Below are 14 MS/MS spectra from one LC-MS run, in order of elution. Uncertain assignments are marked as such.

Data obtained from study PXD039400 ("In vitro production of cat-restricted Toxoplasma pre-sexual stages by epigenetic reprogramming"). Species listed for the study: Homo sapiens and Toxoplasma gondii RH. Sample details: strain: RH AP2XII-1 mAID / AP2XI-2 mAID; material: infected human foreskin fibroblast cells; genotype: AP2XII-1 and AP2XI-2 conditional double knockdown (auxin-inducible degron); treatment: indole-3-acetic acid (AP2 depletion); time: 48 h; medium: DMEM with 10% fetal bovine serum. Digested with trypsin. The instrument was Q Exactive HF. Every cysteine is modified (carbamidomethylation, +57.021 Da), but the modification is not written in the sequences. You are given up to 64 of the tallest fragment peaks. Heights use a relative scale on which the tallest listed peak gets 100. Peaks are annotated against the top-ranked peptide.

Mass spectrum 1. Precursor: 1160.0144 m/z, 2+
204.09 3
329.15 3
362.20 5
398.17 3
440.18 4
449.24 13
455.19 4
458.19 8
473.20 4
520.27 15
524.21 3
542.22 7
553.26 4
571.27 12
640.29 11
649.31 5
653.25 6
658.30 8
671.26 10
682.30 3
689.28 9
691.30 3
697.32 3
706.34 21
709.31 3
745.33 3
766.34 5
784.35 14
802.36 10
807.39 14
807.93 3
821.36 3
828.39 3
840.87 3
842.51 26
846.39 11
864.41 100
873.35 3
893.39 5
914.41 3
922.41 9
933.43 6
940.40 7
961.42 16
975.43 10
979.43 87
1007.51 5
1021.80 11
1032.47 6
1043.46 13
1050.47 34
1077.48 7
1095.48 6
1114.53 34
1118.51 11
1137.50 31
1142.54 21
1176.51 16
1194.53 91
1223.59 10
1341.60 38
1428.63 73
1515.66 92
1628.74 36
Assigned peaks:
362.20  y4
449.24  y5
520.27  y6
649.31  y7
706.34  y8
807.39  y9
864.41  y10
979.43  y11
1050.47  y12
1137.50  y13
1194.53  y14
1341.60  y15
1428.63  y16
1515.66  y17
1628.74  y18
1043.46  y23^2+
329.15  b4
473.20  b6
689.28  b8
802.36  b9
846.39  y10-18
961.42  y11-18
1032.47  y12-18
1176.51  y14-18
914.41  y20-17^2+
398.17  b5-18
455.19  b6-18
542.22  b7-18
671.26  b8-18
784.35  b9-18
458.19  int. PSGSE
571.27  int. PSGSEL
Best candidate: SGSPSGSELSSFGSAN[Deamidated]GTGEASGSAK with an M+2 precursor
ID confidence: probable
Elemental formula: C92H145N27O43; Bond coverage: 18 of 25; From protein: WD domain, G-beta repeat-containing protein (BN1205_095510, A0A125YVF2)

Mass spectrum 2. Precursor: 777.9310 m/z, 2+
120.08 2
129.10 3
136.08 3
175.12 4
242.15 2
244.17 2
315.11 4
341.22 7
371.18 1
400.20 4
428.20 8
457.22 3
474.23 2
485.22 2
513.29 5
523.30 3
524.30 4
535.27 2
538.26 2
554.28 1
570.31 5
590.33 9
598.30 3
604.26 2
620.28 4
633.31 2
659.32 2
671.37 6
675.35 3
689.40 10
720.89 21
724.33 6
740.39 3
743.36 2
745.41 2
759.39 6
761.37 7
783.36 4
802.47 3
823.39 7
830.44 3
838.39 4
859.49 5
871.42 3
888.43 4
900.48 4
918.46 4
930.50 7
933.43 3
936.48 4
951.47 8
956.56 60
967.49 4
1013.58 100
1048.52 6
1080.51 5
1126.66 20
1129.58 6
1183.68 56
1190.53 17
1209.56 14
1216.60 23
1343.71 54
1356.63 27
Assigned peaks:
175.12  y1
590.33  y6
689.40  y7
859.49  y9
956.56  y10
1013.58  y11
1126.66  y12
1183.68  y13
1343.71  y14
720.89  y15^2+
371.18  b3
428.20  b4
598.30  b6
400.20  a4
570.31  a6
315.11  int. PCG
485.22  int. PCGLG
Best candidate: LPCGLGPGLVTGASVR with an M+1 precursor
ID confidence: secure
Elemental formula: C67H116N20O20S; Bond coverage: 10 of 15; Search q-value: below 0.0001; From protein: Uncharacterized protein (BN1205_062550, B9Q6Q4)

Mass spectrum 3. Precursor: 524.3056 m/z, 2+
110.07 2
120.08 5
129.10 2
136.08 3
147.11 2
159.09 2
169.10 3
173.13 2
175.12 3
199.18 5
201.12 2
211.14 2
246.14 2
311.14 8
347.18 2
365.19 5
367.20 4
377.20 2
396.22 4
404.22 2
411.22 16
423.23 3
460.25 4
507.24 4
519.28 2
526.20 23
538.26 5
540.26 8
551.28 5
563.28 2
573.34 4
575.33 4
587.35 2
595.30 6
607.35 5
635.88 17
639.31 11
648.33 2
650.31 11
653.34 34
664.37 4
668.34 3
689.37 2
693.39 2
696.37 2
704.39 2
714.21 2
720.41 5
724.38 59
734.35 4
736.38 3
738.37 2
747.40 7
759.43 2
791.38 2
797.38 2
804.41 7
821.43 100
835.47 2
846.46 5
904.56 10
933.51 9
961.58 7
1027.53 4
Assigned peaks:
175.12  y1
540.26  y3
653.34  y4
724.38  y5
821.43  y6
411.22  y6^2+
804.41  y6-17
199.18  a2
169.10  int. PA
211.14  int. IP
120.08  Imm-F
159.09  Imm-W
Best candidate: IIPAIW[Dioxidation]FR
ID confidence: probable
Elemental formula: C52H78N12O11; Bond coverage: 5 of 7; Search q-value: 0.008; From protein: Endoplasmic reticulum-Golgi intermediate compartment protein 1 (ERGIC1, Q969X5)

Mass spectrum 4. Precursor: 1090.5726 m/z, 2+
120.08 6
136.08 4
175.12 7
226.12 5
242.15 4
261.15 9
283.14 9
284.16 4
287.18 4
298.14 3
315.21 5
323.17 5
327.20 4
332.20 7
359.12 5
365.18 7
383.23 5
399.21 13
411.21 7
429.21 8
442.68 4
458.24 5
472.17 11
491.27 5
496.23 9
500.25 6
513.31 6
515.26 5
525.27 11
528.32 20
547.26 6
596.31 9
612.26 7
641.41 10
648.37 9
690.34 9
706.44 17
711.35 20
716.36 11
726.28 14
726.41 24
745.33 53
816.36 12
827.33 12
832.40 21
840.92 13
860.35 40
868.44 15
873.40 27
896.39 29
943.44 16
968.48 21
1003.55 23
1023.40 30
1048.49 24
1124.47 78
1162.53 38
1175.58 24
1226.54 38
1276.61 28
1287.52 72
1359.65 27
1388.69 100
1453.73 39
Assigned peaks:
365.18  y3
496.23  y4
726.28  y6
896.39  y8
1226.54  y11
513.31  b6
726.41  b8
832.40  y8-64
Best candidate: ILASGANVILTTQGIDDMAM[Oxidation]K with an M+2 precursor
ID confidence: favoured
Competing matches: ILASGANVILTTQGIDDM[Oxidation]AMK with an M+2 precursor [outside chance]

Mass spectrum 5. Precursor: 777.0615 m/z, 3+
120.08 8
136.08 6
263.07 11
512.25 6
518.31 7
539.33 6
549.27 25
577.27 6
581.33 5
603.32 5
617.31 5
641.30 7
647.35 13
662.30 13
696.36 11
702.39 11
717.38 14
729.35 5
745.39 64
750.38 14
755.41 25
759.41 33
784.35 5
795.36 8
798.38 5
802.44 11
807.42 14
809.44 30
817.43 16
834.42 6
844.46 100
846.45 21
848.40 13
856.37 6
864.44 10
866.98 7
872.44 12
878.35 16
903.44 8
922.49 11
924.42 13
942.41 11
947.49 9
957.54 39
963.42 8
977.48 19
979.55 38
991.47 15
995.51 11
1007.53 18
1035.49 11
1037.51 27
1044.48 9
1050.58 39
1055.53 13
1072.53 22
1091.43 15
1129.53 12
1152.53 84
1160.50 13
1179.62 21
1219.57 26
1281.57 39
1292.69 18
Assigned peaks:
1160.50  y10
549.27  b5
745.39  b7
844.46  b8
957.54  b9
518.31  int. PLGIH
120.08  Imm-F
136.08  Imm-Y
Best candidate: KEGYAPVVLPLGIHEQFDDEA with an M+2 precursor
ID confidence: probable
Elemental formula: C106H159N25O34; Bond coverage: 5 of 20; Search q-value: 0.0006; From protein: Acetyltransferase domain-containing protein (BN1205_070590, V4Z8W7)

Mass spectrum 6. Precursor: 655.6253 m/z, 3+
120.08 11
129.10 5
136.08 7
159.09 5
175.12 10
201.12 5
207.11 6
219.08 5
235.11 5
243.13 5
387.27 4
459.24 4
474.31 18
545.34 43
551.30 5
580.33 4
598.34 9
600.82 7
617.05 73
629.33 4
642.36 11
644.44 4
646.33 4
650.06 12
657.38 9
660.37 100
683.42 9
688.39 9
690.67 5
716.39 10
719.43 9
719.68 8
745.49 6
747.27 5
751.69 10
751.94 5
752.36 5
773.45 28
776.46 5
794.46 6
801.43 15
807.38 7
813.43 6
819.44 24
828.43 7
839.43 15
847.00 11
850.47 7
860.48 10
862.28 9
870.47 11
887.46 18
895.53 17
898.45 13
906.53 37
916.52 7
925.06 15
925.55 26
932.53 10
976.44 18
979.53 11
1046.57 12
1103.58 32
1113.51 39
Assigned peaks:
175.12  y1
387.27  y3
474.31  y4
545.34  y5
660.37  y6
773.45  y7
1103.58  y10
747.27  b6
862.28  b7
642.36  y6-18
870.47  y8-18
120.08  Imm-F
Best candidate: DMESLFDTNDLDASVIR, carrying an aluminium ion in place of three protons (+23.958 Da) at an undetermined site
ID confidence: probable

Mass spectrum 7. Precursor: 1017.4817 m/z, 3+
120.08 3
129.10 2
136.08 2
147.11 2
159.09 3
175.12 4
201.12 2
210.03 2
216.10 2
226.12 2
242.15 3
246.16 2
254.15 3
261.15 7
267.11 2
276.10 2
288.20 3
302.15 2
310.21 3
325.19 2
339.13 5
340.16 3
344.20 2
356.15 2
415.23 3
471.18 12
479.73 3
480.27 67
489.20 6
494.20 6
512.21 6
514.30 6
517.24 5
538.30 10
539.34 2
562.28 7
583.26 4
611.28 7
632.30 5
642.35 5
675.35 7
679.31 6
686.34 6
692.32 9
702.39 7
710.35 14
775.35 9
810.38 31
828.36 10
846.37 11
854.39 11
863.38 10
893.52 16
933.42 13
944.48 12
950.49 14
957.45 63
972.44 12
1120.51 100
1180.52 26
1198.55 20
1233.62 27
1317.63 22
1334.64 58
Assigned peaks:
175.12  y1
246.16  y2
480.27  y4
810.38  y7
957.45  y8
1120.51  y9
1233.62  y10
1334.64  y11
216.10  b2
489.20  b5
828.36  b9
1198.55  b13
679.31  y6-17
340.16  y6-17^2+
1317.63  y11-17
356.15  b4-18
471.18  b5-18
1180.52  b13-18
242.15  int. LQ
276.10  int. QM[Oxidation]
512.21  int. PGGQGD
517.24  int. QM[Oxidation]LQ
120.08  Imm-F
136.08  Imm-Y
Best candidate: QSSADPGGQGDVVQM[Oxidation]LQTLYFNTDPHAR with an M+2 precursor
ID confidence: probable
Elemental formula: C129H198N38O46S; Bond coverage: 12 of 27; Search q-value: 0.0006; From protein: Transportin-3 (BN1205_081450, V4ZEH7)

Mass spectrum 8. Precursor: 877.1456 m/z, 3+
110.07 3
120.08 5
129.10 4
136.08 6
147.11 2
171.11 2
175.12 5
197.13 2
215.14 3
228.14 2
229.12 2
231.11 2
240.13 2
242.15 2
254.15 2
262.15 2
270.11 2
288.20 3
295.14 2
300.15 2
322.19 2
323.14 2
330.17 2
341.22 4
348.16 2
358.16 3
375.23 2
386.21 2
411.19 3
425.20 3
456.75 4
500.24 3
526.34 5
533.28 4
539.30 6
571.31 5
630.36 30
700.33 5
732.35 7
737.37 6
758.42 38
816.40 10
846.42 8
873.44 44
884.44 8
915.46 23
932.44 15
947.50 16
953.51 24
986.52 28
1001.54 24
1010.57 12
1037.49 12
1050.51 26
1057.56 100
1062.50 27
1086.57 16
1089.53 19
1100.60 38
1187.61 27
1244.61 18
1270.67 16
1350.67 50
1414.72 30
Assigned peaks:
175.12  y1
262.15  y2
375.23  y3
630.36  y6
758.42  y7
873.44  y8
986.52  y9
1057.56  y10
1270.67  y12
1414.72  y14
526.34  b5
1001.54  b10
1100.60  b11
240.13  b2-17
456.75  b9-18^2+
171.11  int. VA
228.14  int. QV
229.12  int. LD
231.11  int. MV
300.15  int. ALD
Best candidate: KQVAVSMVSAVLGSNVALDQPSALSR with an M+2 precursor
ID confidence: secure
Elemental formula: C112H195N33O37S; Bond coverage: 13 of 25; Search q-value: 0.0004; From protein: Vacuolar protein sorting-associated protein 35 (BN1205_102760, B6KFQ5)

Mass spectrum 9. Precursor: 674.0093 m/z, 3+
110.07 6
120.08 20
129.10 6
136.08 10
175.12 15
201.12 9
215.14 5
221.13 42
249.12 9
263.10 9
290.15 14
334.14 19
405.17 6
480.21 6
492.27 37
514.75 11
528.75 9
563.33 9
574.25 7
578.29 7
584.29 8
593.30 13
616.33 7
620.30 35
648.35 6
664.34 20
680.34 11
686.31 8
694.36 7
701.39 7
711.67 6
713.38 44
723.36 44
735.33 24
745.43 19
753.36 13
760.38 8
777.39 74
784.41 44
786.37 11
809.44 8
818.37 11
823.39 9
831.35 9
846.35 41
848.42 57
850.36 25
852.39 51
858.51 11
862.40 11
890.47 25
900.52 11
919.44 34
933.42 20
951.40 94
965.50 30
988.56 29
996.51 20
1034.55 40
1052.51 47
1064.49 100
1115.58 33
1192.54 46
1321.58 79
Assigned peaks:
175.12  y1
563.33  y5
723.36  y6
965.50  y8
215.14  b2
852.39  b8
1052.51  b10
584.29  b6-18
120.08  Imm-F
136.08  Imm-Y
Best candidate: TLCVGASYISLECAGFLR with an M+3 precursor
ID confidence: probable
Elemental formula: C88H141N23O27S2; Bond coverage: 6 of 17; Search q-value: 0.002; From protein: Thioredoxin reductase (BN1205_093780, B6KA42)

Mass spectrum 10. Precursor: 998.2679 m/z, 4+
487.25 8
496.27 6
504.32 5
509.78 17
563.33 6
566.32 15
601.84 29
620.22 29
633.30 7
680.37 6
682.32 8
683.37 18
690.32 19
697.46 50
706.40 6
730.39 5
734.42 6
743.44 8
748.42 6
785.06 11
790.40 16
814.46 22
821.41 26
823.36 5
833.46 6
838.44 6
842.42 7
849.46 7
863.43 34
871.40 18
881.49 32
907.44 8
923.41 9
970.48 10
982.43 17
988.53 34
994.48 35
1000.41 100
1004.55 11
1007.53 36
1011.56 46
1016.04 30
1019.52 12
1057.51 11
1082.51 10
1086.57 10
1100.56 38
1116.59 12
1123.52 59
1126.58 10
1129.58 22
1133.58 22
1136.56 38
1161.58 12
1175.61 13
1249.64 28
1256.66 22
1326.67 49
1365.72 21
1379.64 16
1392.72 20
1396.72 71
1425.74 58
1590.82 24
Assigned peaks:
504.32  y4
1011.56  y9
1126.58  y10
1326.67  y12
1425.74  y13
734.42  b7
881.49  b8
509.78  b9^2+
566.32  b10^2+
601.84  b11^2+
1365.72  b12
683.37  b12^2+
988.53  b19^2+
Best candidate: HVLVVGEFHIAYPAAATAQGGNM[Oxidation]LVVAEDPVSHSPIFK with an M+2 precursor
ID confidence: uncertain
Competing matches: HVLVVGEFHIAYPAAATAQGGN[Deamidated]M[Oxidation]LVVAEDPVSHSPIFK with an M+1 precursor [outside chance]
From protein: Emp24/gp25L/p24 family protein (BN1205_083560, B6KKN2)

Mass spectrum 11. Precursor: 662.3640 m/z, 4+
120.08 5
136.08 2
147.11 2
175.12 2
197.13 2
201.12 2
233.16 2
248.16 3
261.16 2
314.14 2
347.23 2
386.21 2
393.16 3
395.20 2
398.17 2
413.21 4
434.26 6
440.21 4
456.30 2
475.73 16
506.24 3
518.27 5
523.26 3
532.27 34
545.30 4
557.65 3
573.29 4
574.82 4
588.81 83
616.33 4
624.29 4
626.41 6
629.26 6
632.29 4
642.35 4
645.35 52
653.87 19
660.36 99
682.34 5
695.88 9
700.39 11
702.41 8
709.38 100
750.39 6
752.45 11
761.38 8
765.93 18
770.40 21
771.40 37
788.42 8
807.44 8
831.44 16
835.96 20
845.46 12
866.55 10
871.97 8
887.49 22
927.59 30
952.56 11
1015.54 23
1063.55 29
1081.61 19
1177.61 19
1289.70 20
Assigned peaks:
147.11  y1
248.16  y2
347.23  y3
434.26  y4
660.36  y6
788.42  y7
887.49  y8
1015.54  y10
629.26  b5
440.21  b7^2+
475.73  b8^2+
1063.55  b9
532.27  b9^2+
588.81  b10^2+
1289.70  b11
645.35  b11^2+
709.38  b12^2+
765.93  b13^2+
545.30  y5-18
642.35  y6-18
770.40  y7-18
771.40  y7-17
523.26  b9-18^2+
700.39  b12-18^2+
807.44  b14-18^2+
835.96  b15-18^2+
871.97  b16-17^2+
201.12  int. VT
314.14  int. PES
413.21  int. PESV
Best candidate: VSSHW[Dioxidation]LHALLLQLTGAVQPESVTK
ID confidence: favoured

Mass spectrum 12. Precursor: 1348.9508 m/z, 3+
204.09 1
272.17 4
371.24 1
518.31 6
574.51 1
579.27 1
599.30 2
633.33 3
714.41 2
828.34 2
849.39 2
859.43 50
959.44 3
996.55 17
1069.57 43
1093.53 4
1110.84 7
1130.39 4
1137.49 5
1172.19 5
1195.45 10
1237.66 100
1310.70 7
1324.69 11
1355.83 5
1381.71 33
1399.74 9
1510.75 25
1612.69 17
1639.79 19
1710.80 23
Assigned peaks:
272.17  y2
371.24  y3
518.31  y4
633.33  y5
859.43  y7
1069.57  y9
1237.66  y11
1324.69  y12
1381.71  y13
1510.75  y14
1639.79  y15
1612.69  b15
Best candidate: SATSPEEDAHSEELELFECAVAEEGSPAPLPEDFVPR with an M+3 precursor
ID confidence: probable
Elemental formula: C174H261N43O66S; Bond coverage: 12 of 36; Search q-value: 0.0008; From protein: Uncharacterized protein (BN1205_080810, A0A125YTG1)

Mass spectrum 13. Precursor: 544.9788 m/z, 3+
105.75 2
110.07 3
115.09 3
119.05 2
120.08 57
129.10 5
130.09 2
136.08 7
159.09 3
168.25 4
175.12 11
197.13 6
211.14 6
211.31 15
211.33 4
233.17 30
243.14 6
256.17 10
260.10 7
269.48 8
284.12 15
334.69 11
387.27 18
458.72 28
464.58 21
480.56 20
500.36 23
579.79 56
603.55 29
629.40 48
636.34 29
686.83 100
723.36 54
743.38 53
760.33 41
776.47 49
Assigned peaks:
175.12  y1
387.27  y3
500.36  y4
629.40  y5
776.47  y6
256.17  b3
115.09  a2
284.12  int. PEG
120.08  Imm-F
Best candidate: AALFVPEGAFEILVR with an M+1 precursor
ID confidence: probable
Elemental formula: C78H122N18O20; Bond coverage: 6 of 14; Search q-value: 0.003

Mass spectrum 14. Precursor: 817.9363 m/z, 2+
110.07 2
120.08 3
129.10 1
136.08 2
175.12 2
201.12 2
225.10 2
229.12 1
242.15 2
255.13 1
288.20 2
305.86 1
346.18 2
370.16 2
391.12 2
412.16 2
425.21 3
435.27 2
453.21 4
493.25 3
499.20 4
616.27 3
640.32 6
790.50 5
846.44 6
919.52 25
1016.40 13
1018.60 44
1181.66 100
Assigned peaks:
175.12  y1
288.20  y2
435.27  y3
790.50  y6
919.52  y7
1018.60  y8
1181.66  y9
229.12  b2
453.21  b4
616.27  b5
201.12  a2
425.21  a4
225.10  int. SH
110.07  Imm-H
120.08  Imm-F
136.08  Imm-Y
Best candidate: DLSHYVEELLFLR with an M+1 precursor
ID confidence: secure
Elemental formula: C76H116N18O22; Bond coverage: 8 of 12; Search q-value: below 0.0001